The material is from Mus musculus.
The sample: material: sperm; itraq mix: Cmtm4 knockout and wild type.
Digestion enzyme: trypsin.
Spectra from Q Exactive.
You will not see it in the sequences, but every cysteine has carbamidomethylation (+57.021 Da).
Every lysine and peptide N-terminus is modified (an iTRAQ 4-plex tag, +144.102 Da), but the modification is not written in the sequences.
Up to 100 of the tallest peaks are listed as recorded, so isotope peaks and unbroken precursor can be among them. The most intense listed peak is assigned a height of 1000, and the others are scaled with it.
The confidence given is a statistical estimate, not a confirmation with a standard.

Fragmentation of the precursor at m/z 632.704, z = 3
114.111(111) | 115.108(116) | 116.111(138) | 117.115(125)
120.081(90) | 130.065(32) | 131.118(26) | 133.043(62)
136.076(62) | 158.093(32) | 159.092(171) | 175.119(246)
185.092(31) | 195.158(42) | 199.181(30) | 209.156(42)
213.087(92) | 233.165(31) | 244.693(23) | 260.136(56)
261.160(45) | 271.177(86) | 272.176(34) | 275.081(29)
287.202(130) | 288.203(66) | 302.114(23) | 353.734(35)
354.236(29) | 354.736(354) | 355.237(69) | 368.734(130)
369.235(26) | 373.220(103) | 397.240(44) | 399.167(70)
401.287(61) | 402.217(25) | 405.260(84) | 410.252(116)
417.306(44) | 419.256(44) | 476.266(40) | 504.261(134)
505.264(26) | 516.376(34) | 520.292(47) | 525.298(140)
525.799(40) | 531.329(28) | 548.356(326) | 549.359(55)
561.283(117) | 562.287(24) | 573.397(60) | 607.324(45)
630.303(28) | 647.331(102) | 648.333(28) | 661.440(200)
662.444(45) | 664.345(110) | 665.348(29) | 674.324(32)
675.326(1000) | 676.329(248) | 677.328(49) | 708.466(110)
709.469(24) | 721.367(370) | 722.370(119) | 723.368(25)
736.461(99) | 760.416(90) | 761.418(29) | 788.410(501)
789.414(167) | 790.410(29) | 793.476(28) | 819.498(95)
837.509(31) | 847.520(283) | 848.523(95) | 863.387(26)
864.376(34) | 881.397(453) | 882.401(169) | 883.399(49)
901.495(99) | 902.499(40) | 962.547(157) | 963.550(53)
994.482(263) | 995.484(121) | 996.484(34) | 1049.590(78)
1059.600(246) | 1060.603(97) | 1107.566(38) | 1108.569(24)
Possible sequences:
1. KVGYTPDWIFLLR | 99%
Bonds covered: 11 of 12
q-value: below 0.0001
Precursor neutral mass: 1895.090 Da
Residues the ladder does not order: none
Marked peaks:
ion	m/z
y4	548.356
y6	847.520
y1	175.119
y8	1059.600
y5	661.440
imm. W	159.092
y7	962.547
b7(2+)	525.298
reporter ion	116.111
b4(2+)	368.734
b3(2+)	287.202
reporter ion	117.115
reporter ion	115.108
b5-H2O(2+)	410.252
reporter ion	114.111
a4	708.466
b4	736.461
y8+i	1060.603
y6+i	848.523
b5-H2O	819.498
imm. F	120.081
y2-NH3	271.177
b7	1049.590
int PDW	399.167
imm. Y	136.076
y3	401.287
b3	573.397
y4+i	549.359
y7+i	963.550
y5+i	662.444
b1	417.306
b5(2+)	419.256
b1(2+)	209.156
b7(2+)+i	525.799
b2	516.376
y1-NH3	158.093
b5	837.509
y4-NH3	531.329
b4(2+)+i	369.235
a4+i	709.469